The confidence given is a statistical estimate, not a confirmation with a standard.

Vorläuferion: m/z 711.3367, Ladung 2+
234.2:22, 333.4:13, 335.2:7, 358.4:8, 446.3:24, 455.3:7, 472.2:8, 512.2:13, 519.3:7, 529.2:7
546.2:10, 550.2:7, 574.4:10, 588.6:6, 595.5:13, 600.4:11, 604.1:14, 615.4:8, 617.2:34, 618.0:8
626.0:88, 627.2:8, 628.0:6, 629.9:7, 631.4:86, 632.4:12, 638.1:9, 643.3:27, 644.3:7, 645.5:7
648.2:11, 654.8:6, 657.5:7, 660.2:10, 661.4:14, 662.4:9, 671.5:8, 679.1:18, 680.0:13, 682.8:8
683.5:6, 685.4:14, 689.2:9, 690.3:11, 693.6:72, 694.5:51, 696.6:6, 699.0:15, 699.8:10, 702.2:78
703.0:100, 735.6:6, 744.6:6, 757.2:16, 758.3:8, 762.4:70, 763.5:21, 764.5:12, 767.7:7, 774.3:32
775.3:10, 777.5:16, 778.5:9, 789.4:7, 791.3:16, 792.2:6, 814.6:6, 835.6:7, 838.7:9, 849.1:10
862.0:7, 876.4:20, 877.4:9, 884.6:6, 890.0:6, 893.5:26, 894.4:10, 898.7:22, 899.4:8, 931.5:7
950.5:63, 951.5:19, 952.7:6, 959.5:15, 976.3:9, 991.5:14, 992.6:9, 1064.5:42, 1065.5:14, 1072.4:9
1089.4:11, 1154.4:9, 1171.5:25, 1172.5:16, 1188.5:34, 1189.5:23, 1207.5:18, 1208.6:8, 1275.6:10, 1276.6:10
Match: GNWNGMMGQLVSK
Estimated confidence: almost certain
Close rivals: -
PTMs: none; Calculated monoisotopic mass: 1420.6591 Da; Backbone bonds with an ion: 12 of 12; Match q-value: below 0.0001; Precursor neutral mass: 1420.659 Da
Assignments: 234.2 -> y2 +SK, 333.4 -> y3 +V, 446.3 -> y4 +L, 574.4 -> y5 +Q, 631.4 -> y6 +G, 762.4 -> y7 +M, 893.5 -> y8 +M, 950.5 -> y9 +G, 1064.5 -> y10 +N, 626.0 -> y11^2 +W, 682.8 -> y12^2 +N, 472.2 -> b4, 529.2 -> b5 +G, 660.2 -> b6 +M, 791.3 -> b7 +M, 976.3 -> b9 +GQ, 1089.4 -> b10 +L, 1188.5 -> b11 +V, 1275.6 -> b12 +S, 744.6 -> y7-18, 876.4 -> y8-17, 455.3 -> b4-17, 512.2 -> b5-17, 643.3 -> b6-17, 774.3 -> b7-17, 1072.4 -> b10-17, 1171.5 -> b11-17, 702.2 -> prec-18^2, 632.4 -> y6 M+1, 644.3 -> b6-17 M+1, 763.5 -> y7 M+1, 775.3 -> b7-17 M+1, 792.2 -> b7 M+1, 877.4 -> y8-17 M+1, 894.4 -> y8 M+1, 951.5 -> y9 M+1, 1065.5 -> y10 M+1, 1172.5 -> b11-17 M+1, 1189.5 -> b11 M+1, 1276.6 -> b12 M+1

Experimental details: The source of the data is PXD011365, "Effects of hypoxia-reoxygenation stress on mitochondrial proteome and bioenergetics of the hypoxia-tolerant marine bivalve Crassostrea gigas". The material is from Magallana gigas. Conditions of this sample: material: gill mitochondria; extract: phosphoprotein-enriched mitochondrial proteins. Proteins were subjected to digestion with trypsin. Precursors were fragmented using CID. Expect fragment mass errors of up to 0.5 m/z.